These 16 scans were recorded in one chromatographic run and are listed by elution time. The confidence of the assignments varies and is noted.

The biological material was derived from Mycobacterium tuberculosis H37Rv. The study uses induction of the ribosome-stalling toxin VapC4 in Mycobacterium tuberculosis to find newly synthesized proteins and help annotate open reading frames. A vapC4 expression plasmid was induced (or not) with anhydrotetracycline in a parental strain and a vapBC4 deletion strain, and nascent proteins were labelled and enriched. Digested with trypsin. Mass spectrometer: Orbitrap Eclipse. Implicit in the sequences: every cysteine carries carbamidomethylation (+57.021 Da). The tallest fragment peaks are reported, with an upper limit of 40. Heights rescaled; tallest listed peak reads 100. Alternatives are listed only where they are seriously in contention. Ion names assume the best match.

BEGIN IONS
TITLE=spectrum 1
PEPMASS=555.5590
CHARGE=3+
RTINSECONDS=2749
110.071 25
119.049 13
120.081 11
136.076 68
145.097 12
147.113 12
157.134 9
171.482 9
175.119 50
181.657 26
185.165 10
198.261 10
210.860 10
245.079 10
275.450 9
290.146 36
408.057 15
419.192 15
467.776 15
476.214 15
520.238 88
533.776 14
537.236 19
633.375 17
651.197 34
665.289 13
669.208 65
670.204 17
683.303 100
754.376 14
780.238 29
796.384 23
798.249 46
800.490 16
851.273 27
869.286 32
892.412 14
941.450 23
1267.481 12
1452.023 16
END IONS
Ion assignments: 175.119 -> y1 +R, 290.146 -> y2 +D, 419.192 -> y3 +E, 520.238 -> y4 +T, 683.303 -> y5 +Y, 796.384 -> y6 +L, 669.208 -> b6, 798.249 -> b7 +E, 869.286 -> b8 +A, 665.289 -> y5-H2O, 651.197 -> b6-H2O, 780.238 -> b7-H2O, 851.273 -> b8-H2O, 245.079 -> internal-DE, 136.076 -> immonium Y
Candidates:
  GSQQEDEALYTEDR plus an aluminium ion in place of three protons (+23.958 Da), site not determined (confidence 0.90)

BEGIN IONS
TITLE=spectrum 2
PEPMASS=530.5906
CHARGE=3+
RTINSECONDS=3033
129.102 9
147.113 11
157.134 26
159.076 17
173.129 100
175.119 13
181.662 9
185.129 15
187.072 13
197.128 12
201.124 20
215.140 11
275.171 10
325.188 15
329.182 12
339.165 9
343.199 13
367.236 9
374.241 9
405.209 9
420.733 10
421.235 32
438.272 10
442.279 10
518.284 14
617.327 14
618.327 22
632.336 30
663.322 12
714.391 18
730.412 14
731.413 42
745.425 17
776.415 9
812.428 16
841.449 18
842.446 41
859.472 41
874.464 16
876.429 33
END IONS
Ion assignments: 175.119 -> y1 +R, 617.327 -> y7, 714.391 -> y8 +P, 842.446 -> y9 +Q, 197.128 -> b2-CH4SO, 618.327 -> y7 iso1
Candidates:
  M[Oxidation]LFDSHQPVAASGGR with an M+1 precursor (confidence 0.55)

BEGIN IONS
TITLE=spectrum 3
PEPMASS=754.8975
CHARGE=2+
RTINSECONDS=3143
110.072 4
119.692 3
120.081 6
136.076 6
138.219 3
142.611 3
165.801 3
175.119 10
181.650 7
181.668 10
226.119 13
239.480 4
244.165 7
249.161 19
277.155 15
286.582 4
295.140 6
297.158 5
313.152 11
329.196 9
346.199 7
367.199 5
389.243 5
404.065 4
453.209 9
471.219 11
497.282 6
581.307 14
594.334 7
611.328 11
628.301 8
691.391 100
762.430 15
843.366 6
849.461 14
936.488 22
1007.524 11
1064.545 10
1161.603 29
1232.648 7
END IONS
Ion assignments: 175.119 -> y1 +R, 329.196 -> y3 +PG, 497.282 -> y5 +PA, 594.334 -> y6 +P, 691.391 -> y7 +P, 762.430 -> y8 +A, 849.461 -> y9 +S, 936.488 -> y10 +S, 1007.524 -> y11 +A, 1064.545 -> y12 +G, 1161.603 -> y13 +P, 581.307 -> y13++, 1232.648 -> y14 +A, 277.155 -> b2 +LY, 249.161 -> a2, 226.119 -> internal-APG, 297.158 -> internal-APGA, 313.152 -> internal-PGAS, 471.219 -> internal-PGASSA, 136.076 -> immonium Y
Candidates:
  LYAPGASSAPPPAPGR (confidence 0.99)

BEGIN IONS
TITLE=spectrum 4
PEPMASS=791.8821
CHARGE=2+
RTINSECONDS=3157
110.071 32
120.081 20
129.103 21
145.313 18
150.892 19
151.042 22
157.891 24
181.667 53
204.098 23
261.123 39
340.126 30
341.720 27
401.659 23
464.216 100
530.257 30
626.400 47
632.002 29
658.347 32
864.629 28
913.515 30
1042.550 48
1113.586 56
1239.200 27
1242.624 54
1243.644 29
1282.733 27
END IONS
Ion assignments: 626.400 -> y5, 913.515 -> y8 +SAE, 1042.550 -> y9 +E, 1113.586 -> y10 +A, 1242.624 -> y11 +E, 340.126 -> b3 +DSH, 110.071 -> immonium H
Candidates:
  DSHEAESAEPQLIR with an M+1 precursor (confidence 0.90)

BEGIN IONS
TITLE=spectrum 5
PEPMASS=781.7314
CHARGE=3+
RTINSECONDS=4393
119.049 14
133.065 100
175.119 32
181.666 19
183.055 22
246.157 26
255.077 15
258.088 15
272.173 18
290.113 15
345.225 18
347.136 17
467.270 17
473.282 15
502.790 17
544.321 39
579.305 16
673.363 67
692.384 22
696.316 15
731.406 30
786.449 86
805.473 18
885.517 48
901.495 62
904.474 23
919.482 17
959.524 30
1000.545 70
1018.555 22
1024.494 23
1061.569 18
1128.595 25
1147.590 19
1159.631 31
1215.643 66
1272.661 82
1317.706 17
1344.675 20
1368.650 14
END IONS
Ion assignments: 696.316 -> y6, 1024.494 -> y10, 579.305 -> b5, 692.384 -> b6 +L, 805.473 -> b7 +I, 467.270 -> b8++ +Q, 502.790 -> b9++ +A, 1061.569 -> b10 +G
Candidates:
  RGHEVLIQAGAGEGSAITDADFK with an M+1 precursor (confidence 0.90)

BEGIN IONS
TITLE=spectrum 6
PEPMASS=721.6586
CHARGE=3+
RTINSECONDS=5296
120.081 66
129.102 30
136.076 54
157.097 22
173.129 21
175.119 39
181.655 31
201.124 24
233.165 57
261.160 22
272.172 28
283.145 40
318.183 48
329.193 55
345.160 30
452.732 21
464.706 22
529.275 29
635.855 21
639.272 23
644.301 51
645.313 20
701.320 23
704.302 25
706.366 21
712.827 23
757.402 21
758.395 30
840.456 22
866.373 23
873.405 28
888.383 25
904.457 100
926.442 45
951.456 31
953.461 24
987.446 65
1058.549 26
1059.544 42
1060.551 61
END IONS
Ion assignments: 175.119 -> y1 +R, 329.193 -> y3 +PG, 529.275 -> y5 +AE, 644.301 -> y6 +D, 987.446 -> y9 +DDI, 888.383 -> b9
Candidates:
  ADADMAAEISTVDDIDAEPGR with an M+1 precursor (confidence 0.90)

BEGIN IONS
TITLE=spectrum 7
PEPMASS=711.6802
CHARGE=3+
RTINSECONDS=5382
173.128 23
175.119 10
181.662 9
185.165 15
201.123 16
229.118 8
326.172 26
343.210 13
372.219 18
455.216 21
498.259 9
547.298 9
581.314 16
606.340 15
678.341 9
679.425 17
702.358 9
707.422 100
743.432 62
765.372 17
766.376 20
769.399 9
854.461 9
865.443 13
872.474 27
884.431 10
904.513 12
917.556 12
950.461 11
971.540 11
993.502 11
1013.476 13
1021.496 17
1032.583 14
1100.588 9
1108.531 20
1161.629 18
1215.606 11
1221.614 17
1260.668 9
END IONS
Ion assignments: 175.119 -> y1 +R, 606.340 -> y5, 769.399 -> y6 +Y, 884.431 -> y7 +D, 1013.476 -> y8 +E, 950.461 -> b9, 1021.496 -> b10 +A, 993.502 -> a10
Candidates:
  VAAEEHVDVAVEDYGLAW[Trp->Kynurenin]R (confidence 0.35)

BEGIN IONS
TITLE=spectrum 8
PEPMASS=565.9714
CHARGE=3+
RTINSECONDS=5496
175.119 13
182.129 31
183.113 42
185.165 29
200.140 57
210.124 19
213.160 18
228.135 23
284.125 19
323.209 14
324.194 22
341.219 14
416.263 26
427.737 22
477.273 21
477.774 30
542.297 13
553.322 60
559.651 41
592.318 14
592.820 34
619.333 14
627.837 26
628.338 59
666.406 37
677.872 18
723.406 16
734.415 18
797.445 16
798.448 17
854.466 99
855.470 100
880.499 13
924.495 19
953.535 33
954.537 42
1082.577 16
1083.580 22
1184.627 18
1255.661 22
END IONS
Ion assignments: 924.495 -> y8, 228.135 -> b3 +VGA, 341.219 -> b4 +I, 210.124 -> b3-H2O, 323.209 -> b4-H2O, 200.140 -> a3
Candidates:
  VGAIVEAMPFDPHLAK with an M+1 precursor (confidence 0.60)

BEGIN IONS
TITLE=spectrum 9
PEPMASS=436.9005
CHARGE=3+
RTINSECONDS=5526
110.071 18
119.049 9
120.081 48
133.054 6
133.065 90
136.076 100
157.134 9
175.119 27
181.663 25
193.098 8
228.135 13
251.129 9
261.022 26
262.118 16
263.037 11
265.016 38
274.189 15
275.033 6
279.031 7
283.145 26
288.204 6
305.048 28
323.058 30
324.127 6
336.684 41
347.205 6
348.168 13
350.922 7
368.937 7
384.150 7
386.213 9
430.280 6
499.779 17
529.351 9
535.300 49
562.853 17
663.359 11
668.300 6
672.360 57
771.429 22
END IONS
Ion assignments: 175.119 -> y1 +R, 535.300 -> y4 +GLW[Trp->Kynurenin], 672.360 -> y5 +H, 336.684 -> y5++, 771.429 -> y6 +V, 386.213 -> y6++, 499.779 -> y9++ +GGL, 348.168 -> y2-NH3, 283.145 -> a2, 228.135 -> internal-GGL, 262.118 -> internal-FGG, 110.071 -> immonium H, 120.081 -> immonium F, 136.076 -> immonium Y
Candidates:
  YFGGLVHGLW[Trp->Kynurenin]R (confidence 0.90)

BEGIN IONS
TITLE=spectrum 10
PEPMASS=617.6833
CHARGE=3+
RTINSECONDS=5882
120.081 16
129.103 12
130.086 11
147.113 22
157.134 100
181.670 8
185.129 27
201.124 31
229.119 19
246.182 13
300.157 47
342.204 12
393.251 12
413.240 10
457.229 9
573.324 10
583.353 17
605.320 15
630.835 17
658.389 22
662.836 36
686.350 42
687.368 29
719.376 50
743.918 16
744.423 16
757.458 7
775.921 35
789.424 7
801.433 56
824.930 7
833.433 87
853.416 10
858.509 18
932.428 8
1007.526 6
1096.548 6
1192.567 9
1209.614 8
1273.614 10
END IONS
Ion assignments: 658.389 -> y6, 757.458 -> y7 +V, 858.509 -> y8 +T, 583.353 -> y11++ +PPI, 686.350 -> b6
Candidates:
  RVDSVEPPITVGELLAR (confidence 0.90)

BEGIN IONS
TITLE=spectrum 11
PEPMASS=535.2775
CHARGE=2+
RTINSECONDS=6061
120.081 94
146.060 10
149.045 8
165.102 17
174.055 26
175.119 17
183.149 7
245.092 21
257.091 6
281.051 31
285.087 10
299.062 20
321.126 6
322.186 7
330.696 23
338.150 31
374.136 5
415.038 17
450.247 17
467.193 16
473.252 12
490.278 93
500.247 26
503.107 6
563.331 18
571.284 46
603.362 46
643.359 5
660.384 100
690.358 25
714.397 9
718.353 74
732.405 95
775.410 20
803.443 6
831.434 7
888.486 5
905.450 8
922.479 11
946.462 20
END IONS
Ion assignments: 175.119 -> y1 +R, 490.278 -> y4 +PFA, 603.362 -> y5 +L, 732.405 -> y6 +E, 922.479 -> y7 +W[Trp->Kynurenin], 338.150 -> b2 +FW[Trp->Kynurenin], 467.193 -> b3 +E, 473.252 -> y4-NH3, 714.397 -> y6-H2O, 905.450 -> y7-NH3, 120.081 -> immonium F
Candidates:
  FW[Trp->Kynurenin]ELPFAR (confidence 0.90)

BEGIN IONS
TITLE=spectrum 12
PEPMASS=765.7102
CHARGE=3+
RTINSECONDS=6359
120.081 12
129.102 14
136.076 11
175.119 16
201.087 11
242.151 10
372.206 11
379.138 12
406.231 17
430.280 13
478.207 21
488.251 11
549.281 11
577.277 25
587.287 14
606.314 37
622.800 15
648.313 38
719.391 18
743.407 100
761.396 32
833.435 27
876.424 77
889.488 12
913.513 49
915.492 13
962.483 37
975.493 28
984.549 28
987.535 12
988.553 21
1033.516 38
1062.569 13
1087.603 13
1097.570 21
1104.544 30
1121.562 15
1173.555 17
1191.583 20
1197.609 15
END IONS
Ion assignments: none
Candidates: none found

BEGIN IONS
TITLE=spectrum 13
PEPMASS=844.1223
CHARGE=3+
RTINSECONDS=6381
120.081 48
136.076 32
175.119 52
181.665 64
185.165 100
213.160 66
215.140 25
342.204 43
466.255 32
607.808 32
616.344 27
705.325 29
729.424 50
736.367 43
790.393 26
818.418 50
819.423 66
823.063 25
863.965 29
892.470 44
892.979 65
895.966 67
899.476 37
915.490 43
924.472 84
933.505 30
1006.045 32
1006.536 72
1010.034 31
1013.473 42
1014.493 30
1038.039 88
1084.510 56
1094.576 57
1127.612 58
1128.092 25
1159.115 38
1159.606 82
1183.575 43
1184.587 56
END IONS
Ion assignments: 175.119 -> y1 +R, 616.344 -> y6, 729.424 -> y7 +L, 915.490 -> y9 +AD, 895.966 -> y18++, 924.472 -> y19++ +G, 1038.039 -> y22++ +GGI, 1094.576 -> y23++ +L, 1159.115 -> y24++ +E, 213.160 -> b2 +VI, 342.204 -> b3 +E, 1127.612 -> b12, 863.965 -> y18-CH4SO++, 892.470 -> y19-CH4SO++, 1006.045 -> y22-CH4SO++, 185.165 -> a2, 892.979 -> y19-CH4SO++ iso1
Candidates:
  VIELGGIGPGPHAGM[Oxidation]VLADLGADVVR with an M+1 precursor (confidence 0.90)

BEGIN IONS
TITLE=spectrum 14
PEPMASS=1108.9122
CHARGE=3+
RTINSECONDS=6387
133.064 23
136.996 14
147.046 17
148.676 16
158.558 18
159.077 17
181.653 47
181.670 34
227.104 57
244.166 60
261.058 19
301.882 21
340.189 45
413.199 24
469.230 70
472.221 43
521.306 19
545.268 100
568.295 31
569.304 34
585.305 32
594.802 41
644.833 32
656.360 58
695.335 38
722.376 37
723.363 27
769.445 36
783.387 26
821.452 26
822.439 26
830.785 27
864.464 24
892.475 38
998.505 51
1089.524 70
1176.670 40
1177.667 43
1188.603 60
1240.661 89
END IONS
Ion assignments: 244.166 -> y2 +PK, 656.360 -> y6, 769.445 -> y7 +L, 1240.661 -> y12, 695.335 -> b8, 1089.524 -> b12, 1188.603 -> b13 +V, 1176.670 -> y12-CH4SO, 340.189 -> internal-PEL, 469.230 -> internal-PELE, 472.221 -> internal-PAM[Oxidation]GV, 568.295 -> internal-PELEV, 585.305 -> internal-PAM[Oxidation]GVL, 569.304 -> internal-PELEV iso1, 1177.667 -> y12-CH4SO iso1
Candidates:
  APEPAASAPPEAVVEVPELEVPAM[Oxidation]GVLPTVDPK with an M+2 precursor (confidence 0.60)

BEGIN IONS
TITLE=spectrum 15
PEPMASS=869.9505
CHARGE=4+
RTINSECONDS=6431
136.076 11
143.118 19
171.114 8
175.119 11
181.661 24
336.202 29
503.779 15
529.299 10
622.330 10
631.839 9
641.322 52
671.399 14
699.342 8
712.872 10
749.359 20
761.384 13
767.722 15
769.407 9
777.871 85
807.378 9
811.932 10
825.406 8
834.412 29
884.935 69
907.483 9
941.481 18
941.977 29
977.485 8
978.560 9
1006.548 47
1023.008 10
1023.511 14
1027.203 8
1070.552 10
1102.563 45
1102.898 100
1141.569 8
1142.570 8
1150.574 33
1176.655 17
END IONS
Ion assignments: 175.119 -> y1 +R, 671.399 -> y6, 336.202 -> y6++, 641.322 -> y12++, 749.359 -> y14++ +TD, 777.871 -> y15++ +G, 834.412 -> y16++ +L, 884.935 -> y17++ +T, 941.481 -> y18++ +L, 1023.008 -> y19++ +Y, 1150.574 -> y22++ +PGT, 1027.203 -> y28+++, 1102.563 -> y30+++ +PE, 171.114 -> b2 +AV, 1176.655 -> b10, 825.406 -> y16-H2O++, 1141.569 -> y22-H2O++, 143.118 -> a2, 136.076 -> immonium Y, 941.977 -> y18++ iso1, 1023.511 -> y19++ iso1, 1102.898 -> y30+++ iso1
Candidates:
  AVPEQIRPWVPGTYLTLGTDGFGFSDTRPAAR with an M+1 precursor (confidence 0.90)

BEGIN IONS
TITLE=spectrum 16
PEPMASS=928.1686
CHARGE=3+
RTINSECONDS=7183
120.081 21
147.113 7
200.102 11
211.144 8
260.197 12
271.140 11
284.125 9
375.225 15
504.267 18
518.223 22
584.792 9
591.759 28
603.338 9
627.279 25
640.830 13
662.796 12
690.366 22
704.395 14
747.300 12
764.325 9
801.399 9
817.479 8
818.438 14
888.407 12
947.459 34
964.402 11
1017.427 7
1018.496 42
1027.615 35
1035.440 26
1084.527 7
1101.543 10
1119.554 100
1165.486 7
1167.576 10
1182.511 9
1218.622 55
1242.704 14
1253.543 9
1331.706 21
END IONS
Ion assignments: 147.113 -> y1 +K, 704.395 -> y7, 817.479 -> y8 +I, 1027.615 -> y10 +PL, 1242.704 -> y13 +GGT, 211.144 -> b2 +LP, 888.407 -> b8, 1084.527 -> b10 +PV, 1167.576 -> b11-H2O
Candidates:
  LPVGDDW[Trp->Kynurenin]TPVTLLEGGTPLIAATNLSK (confidence 0.35)